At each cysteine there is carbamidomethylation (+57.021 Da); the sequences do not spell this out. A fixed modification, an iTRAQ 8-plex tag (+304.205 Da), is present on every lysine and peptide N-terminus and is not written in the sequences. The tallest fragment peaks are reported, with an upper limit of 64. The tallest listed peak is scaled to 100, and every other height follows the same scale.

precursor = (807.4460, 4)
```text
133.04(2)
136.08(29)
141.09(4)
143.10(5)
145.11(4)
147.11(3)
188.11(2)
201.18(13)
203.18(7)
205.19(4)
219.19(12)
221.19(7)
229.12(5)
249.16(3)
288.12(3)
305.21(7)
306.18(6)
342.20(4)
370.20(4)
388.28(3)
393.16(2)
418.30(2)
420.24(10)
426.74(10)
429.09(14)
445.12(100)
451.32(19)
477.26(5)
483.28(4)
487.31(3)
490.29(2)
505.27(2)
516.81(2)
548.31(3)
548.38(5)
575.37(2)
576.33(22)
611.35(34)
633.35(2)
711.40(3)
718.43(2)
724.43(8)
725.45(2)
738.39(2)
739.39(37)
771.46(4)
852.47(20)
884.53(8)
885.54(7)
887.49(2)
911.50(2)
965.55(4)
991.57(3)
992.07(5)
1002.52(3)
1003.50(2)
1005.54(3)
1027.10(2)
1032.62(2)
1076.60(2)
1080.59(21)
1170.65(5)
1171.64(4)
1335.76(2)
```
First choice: DGVYILDLAAKVDATADYICK (confidence 0.99)
Formula: C124[13C]21H236N33[15N]3O43S; Theoretical neutral mass: 3225.7723 Da; Error: -5.4 ppm; Share of listed intensity explained: 51%; Cleavages seen: 13 of 20; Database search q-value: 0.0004; From protein: ATP-citrate synthase (Acly, P16638); Residues the ladder does not order: L6-D7, L8-K11, V12-D13, A14-A16
Labelled peaks: y1+ (451.32) | y2+ (611.35) | y2++ (306.18) | y3+ (724.43) | y4+ (887.49) | y5+ (1002.52) | b1+ (420.24) | b2+ (477.26) | b3+ (576.33) | b4+ (739.39) | b5+ (852.47) | b7+ (1080.59) | b11++ (884.53) | b13++ (991.57) | a4+ (711.40) | int LD (229.12) | int DAT (288.12) | int ILD (342.20) | int YILD (505.27) | int AAK (575.37) | int AKVD (718.43) | imm C(cam) (133.04) | imm Y (136.08) | whole tag (305.21) | b13++ isotope (992.07) | y5+ isotope (1003.50)

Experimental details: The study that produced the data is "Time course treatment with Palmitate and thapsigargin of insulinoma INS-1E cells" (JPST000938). Taxonomy: Rattus rattus. Recorded for this sample: material: INS-1E insulinoma cells; strain: INS-1E. Digested with trypsin. Fragmentation by HCD; spectra measured on LTQ Orbitrap Velos.